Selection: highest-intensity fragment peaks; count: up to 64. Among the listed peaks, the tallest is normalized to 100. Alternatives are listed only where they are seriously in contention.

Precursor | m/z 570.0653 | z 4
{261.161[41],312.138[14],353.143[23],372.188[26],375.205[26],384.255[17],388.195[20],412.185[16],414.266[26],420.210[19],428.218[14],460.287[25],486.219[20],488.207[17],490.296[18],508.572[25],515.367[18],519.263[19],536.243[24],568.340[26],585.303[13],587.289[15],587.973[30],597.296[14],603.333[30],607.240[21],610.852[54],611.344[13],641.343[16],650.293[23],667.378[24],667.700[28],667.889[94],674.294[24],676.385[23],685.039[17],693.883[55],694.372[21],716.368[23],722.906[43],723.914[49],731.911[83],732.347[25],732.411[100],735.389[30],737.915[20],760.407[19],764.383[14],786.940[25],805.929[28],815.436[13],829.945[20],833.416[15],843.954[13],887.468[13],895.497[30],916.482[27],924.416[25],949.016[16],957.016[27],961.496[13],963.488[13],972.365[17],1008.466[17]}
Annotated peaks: {"y(10)++": 610.852, "y(11)++": 667.378, "y(12)++": 731.911, "y(15)++": 895.497, "b(2)": 261.161, "b(3)": 375.205, "b(6)": 716.368, "b(7)": 815.436, "y(12)-H2O++": 722.906, "y(14)-NH3++": 829.945, "b(5)-NH3": 585.303, "b(14)-NH3++": 843.954, "y(12)++ isotope": 732.411}
Matches:
#1 FININNVELFIEKEADKIK 0.90
Monoisotopic mass: 2276.2416 Da
Precursor mass error: -4.2 ppm
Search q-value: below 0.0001
Order taken from the database: F1-I2, F10-K19

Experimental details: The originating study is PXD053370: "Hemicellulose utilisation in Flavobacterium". Biological source: Flavobacterium sp. F52. Protease: trypsin. The data come from Orbitrap Fusion.